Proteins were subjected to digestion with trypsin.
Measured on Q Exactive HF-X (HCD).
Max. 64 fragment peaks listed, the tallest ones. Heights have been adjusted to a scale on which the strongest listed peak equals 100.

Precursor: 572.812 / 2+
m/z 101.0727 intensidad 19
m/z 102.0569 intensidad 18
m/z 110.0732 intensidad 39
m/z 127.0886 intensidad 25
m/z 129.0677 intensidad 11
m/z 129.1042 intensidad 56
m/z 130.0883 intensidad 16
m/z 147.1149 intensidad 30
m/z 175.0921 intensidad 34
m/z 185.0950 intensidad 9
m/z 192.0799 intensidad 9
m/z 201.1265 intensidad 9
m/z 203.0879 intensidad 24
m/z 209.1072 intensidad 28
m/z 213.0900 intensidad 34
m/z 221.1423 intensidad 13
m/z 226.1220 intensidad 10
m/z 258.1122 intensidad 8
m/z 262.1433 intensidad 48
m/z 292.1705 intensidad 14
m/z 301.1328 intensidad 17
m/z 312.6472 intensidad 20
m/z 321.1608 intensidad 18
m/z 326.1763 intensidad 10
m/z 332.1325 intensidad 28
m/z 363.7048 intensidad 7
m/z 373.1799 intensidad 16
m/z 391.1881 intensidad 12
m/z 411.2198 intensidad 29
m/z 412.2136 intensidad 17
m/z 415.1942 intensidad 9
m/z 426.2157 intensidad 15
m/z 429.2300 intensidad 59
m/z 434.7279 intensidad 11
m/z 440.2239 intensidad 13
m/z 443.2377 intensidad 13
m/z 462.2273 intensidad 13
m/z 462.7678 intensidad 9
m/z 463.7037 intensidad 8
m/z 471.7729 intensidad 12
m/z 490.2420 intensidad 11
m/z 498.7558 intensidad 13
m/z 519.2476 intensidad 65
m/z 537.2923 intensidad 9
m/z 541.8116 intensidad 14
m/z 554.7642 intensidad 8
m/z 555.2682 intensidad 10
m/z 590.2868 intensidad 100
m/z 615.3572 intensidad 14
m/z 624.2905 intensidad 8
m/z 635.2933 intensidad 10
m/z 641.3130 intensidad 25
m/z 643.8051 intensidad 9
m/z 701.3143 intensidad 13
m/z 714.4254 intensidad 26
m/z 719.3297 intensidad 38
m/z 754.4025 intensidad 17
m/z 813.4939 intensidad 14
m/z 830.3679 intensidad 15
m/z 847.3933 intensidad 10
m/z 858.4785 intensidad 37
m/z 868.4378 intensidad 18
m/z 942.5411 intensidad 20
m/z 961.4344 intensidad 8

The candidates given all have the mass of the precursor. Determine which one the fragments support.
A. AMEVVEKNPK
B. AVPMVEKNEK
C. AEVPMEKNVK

A

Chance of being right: 0.99
Annotation:
- 147.1149: y1+
- 615.3572: y5+
- 714.4254: y6+
- 813.4939: y7+
- 942.5411: y8+
- 471.7729: y8++
- 537.2923: y9++
- 203.0879: b2+
- 332.1325: b3+
- 129.1042: y1-H2O+
- 130.0883: y1-NH3+
- 462.7678: y8-H2O++
- 175.0921: a2+
- 102.0569: immonium E